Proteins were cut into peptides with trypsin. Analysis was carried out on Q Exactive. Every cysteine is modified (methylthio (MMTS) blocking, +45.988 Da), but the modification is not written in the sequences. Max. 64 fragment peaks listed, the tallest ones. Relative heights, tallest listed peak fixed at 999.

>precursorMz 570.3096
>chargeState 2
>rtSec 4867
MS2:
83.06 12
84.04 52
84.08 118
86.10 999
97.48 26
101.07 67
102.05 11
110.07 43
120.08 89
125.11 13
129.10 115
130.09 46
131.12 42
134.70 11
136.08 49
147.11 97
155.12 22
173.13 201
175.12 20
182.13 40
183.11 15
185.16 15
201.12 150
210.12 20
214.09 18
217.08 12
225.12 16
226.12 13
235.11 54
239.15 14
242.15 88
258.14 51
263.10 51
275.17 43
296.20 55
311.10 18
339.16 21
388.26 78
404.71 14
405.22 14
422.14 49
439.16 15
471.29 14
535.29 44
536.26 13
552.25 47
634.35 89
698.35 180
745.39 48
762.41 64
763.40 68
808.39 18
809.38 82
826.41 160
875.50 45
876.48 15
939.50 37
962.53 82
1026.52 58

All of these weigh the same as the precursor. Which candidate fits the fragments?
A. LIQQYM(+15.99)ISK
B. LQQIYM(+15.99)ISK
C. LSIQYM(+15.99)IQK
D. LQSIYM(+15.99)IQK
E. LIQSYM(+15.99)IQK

Option C: LSIQYM(+15.99)IQK. Number of matched b and y ions: 2 for A, 3 for B, 9 for C, 7 for D and 6 for E.

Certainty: confident, 99%
Assignments:
84.04 imm(Q-NH3)
84.08 imm(K-NH3)
86.10 imm(L/I)
101.07 imm(Q)
129.10 y1-H2O
130.09 y1-NH3
136.08 imm(Y)
147.11 y1
173.13 a2
183.11 b2-H2O
201.12 b2
242.15 IQ internal
258.14 y2-NH3
275.17 y2
296.20 b3-H2O
311.10 YM(+15.99) internal
388.26 y3
439.16 QYM(+15.99) internal
471.29 y4-CH4SO
535.29 y4
552.25 IQYM(+15.99) internal
634.35 y5-CH4SO
698.35 y5
762.41 y6-CH4SO
809.38 y6-NH3
826.41 y6
875.50 y7-CH4SO
939.50 y7
962.53 y8-CH4SO
1026.52 y8